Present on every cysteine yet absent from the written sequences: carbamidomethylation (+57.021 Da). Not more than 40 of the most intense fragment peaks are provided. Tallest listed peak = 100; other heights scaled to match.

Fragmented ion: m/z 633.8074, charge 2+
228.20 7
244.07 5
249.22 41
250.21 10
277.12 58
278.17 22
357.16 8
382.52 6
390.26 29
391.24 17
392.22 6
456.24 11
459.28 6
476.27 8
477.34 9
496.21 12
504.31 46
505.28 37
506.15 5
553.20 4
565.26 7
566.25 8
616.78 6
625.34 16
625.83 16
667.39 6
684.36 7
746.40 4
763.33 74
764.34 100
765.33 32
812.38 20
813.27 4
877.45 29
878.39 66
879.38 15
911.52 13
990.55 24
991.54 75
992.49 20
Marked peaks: a(2) = 249.22; b(2) = 277.12; b(3) = 390.26; a(4) = 476.27; b(4) = 504.31; y(5) = 565.26; b(6)-H2O = 684.36; y(7)-NH3 = 746.40; y(7) = 763.33; y(8) = 877.45; y(9) = 990.55
Best candidate: IYLNPTGSMDR, probable, 90%
Modified residues: none; Bonds covered: 4 of 10; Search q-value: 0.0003; Protein: PSI domain-containing protein (AB1Y20_002843, A0AB34JA34); Position in protein: 805-815; Species: Prymnesium parvum; Observed mass: 1265.600 Da; Stretches of unproven order: I1-Y2, P5-T6, G7-R11

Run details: Sample species: Prymnesium parvum. The protease here was trypsin. Spectra from Orbitrap Fusion, fragmentation method CID. Fragment masses are of low resolution, good to about 0.5 m/z.